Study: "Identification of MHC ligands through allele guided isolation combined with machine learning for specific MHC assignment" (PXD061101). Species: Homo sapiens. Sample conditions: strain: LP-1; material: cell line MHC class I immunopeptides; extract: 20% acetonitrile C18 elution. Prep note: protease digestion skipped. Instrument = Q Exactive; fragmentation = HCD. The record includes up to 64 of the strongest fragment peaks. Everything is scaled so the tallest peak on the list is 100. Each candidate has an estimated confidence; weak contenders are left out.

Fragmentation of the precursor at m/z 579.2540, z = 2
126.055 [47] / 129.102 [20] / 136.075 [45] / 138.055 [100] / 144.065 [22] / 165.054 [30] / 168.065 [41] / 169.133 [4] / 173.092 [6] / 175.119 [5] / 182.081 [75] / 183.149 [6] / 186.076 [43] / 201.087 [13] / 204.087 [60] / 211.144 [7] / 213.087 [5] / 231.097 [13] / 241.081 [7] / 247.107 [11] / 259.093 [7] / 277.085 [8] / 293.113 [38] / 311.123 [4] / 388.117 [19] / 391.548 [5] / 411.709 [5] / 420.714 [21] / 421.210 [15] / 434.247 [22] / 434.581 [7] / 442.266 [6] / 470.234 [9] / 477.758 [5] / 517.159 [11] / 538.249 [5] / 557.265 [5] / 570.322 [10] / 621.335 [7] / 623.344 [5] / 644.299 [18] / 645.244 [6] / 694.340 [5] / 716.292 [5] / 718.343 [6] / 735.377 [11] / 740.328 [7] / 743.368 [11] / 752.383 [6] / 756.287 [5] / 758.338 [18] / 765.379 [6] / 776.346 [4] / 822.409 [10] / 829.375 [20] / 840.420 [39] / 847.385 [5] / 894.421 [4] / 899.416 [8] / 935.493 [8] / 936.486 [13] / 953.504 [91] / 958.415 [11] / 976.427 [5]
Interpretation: EEM(+15.99)EKIAEY
P(correct): 0.99
Mods: oxidation on M3; Formula: C49H76N10O20S; Theoretical neutral mass: 1156.4958 Da; Precursor error: -2.0 ppm; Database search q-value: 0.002; Neutral mass: 1156.493 Da; Order taken from the database: K5-I6
Fragment ions:
* 182.081 = y1
* 311.123 = y2
* 623.344 = y5
* 752.383 = y6
* 899.416 = y7
* 259.093 = b2
* 776.346 = b6
* 847.385 = b7
* 976.427 = b8
* 293.113 = y2-H2O
* 241.081 = b2-H2O
* 388.117 = b3-H2O
* 517.159 = b4-H2O
* 758.338 = b6-H2O
* 829.375 = b7-H2O
* 958.415 = b8-H2O
* 231.097 = a2
* 442.266 = EKIA internal
* 136.075 = imm. Y